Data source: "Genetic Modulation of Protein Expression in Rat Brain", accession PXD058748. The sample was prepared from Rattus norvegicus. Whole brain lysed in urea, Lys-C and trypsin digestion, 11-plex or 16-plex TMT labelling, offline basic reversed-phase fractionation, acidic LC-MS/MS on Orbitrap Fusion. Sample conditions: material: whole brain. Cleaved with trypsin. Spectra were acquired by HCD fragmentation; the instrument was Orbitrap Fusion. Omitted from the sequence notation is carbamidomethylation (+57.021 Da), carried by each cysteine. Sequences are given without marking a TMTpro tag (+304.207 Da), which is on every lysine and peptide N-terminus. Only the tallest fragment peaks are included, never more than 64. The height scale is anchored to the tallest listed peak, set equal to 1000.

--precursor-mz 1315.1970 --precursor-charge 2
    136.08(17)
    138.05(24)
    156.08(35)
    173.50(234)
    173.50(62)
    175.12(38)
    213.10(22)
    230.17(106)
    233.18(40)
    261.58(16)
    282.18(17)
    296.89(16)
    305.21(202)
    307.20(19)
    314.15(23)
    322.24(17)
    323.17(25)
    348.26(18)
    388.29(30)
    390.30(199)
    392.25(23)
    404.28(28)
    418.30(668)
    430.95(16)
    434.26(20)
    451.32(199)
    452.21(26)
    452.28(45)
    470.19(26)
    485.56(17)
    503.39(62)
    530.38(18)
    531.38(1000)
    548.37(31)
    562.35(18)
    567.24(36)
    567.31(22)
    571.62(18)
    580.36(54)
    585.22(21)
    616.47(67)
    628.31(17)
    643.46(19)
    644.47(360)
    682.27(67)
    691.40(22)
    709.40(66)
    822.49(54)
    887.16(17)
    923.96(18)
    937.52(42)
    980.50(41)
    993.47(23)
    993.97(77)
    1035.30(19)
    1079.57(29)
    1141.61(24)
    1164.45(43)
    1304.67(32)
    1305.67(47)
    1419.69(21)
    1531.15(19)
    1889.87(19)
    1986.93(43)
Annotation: y1 +K (451.32), y2 +E (580.36), y3 +E (709.40), y4 +L (822.49), y5 +D (937.52), y7 +GF (1141.61), y8 +Y (1304.67), y9 +D (1419.69), y14++ (993.47), b1 +L (418.30), b2 +L (531.38), b3 +I (644.47), y2-H2O (562.35), y3-H2O (691.40), a1 (390.30), a2 (503.39), a3 (616.47), PPQ internal (323.17), PPQE internal (452.21), PQED internal (470.19), PPQED internal (567.24), PQEDD internal (585.22), PPQEDD internal (682.27), Imm-Y (136.08), cleaved tag (305.21), y8 iso1 (1305.67)
Candidates, best first:
#1 LLIPPQEDDYGFDLEEK	very high
Mods: only the fixed ones
Molecular formula: C108[13C]14H187N21[15N]4O38
Observed mass: 2628.379 Da
Residues whose order the peaks leave open: P4-D8, G11-F12